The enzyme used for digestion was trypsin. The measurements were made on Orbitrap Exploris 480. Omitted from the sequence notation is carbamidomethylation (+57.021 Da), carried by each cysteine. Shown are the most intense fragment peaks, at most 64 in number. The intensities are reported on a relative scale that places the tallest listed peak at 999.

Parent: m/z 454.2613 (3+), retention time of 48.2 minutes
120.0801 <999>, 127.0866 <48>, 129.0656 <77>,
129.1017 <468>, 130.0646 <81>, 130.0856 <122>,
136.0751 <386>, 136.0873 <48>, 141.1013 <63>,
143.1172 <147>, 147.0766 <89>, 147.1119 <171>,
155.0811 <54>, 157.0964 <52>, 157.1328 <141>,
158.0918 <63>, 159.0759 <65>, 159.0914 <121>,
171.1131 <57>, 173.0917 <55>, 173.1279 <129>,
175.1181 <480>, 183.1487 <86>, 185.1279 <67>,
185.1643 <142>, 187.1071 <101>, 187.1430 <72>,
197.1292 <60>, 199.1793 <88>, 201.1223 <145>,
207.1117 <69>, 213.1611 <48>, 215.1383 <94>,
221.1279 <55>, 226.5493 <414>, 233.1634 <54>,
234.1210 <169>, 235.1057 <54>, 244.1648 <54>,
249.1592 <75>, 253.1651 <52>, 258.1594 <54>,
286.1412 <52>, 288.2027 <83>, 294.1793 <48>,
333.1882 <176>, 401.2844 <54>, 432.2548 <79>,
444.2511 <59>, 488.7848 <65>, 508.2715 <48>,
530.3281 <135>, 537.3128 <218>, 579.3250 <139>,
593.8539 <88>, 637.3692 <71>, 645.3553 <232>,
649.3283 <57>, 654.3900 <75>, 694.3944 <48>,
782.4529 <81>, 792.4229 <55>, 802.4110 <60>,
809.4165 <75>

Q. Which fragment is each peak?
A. 175.1181 (y1); 333.1882 (y3); 432.2548 (y4); 579.3250 (y5); 537.3128 (y9²⁺); 593.8539 (y10²⁺); 637.3692 (y11²⁺); 444.2511 (b4); 654.3900 (b6); 782.4529 (b7); 158.0918 (y1-NH3); 147.0766 (a2); 120.0801 (imm(F))

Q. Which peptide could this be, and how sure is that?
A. SSLRPLQFVSAR [0.99]

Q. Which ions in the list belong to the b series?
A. b4, b6 and b7.

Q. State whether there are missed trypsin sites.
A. It has none.

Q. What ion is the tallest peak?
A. The ion imm(F) gives the peak at m/z 120.0801; it corresponds to the immonium ion of phenylalanine.

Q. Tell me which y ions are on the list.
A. y1, y3, y4, y5, y9, y10 and y11.